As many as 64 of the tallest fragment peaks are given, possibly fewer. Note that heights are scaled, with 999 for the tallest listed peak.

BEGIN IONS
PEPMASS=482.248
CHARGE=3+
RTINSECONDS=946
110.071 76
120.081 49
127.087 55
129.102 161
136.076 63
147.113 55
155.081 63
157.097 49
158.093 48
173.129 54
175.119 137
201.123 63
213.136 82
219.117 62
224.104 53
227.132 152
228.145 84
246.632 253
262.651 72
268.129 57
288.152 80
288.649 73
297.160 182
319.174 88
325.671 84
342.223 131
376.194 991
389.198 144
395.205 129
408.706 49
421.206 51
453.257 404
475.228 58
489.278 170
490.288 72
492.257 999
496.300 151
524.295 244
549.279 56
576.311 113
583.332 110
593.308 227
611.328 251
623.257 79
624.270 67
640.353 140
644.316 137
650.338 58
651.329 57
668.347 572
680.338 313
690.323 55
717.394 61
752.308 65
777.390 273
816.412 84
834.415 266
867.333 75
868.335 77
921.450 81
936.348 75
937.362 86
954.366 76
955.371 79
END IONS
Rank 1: RAPQASGPSTPGYR
Reliability: firm
Chemical formula: C61H97N21O20; Calculated mass: 1443.7219 Da; Explained intensity: 62%; Cleavages seen: 10 of 13; Observed mass: 1443.722 Da; Order taken from the database: R1-A2, P3-Q4, G12-Y13
Annotation: 175.119 = y1 | 395.205 = y3 | 492.257 = y4 | 246.632 = y4^2+ | 593.308 = y5 | 297.160 = y5^2+ | 680.338 = y6 | 777.390 = y7 | 389.198 = y7^2+ | 834.415 = y8 | 921.450 = y9 | 228.145 = b2 | 453.257 = b4 | 227.132 = b4^2+ | 524.295 = b5 | 262.651 = b5^2+ | 611.328 = b6 | 668.347 = b7 | 158.093 = y1-17 | 475.228 = y4-17 | 288.152 = y5-18^2+ | 408.706 = y8-18^2+ | 650.338 = b7-18 | 651.329 = b7-17 | 325.671 = b7-18^2+ | 496.300 = a5 | 583.332 = a6 | 640.353 = a7 | 127.087 = GP-28 internal | 155.081 = GP internal | 136.076 = imm. Y

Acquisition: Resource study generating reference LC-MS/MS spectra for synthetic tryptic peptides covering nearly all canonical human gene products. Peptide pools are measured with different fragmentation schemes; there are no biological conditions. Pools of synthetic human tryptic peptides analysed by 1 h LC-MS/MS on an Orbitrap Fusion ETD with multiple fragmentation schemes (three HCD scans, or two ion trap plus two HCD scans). MS/MS fragmentation: HCD. Source: synthetic peptides.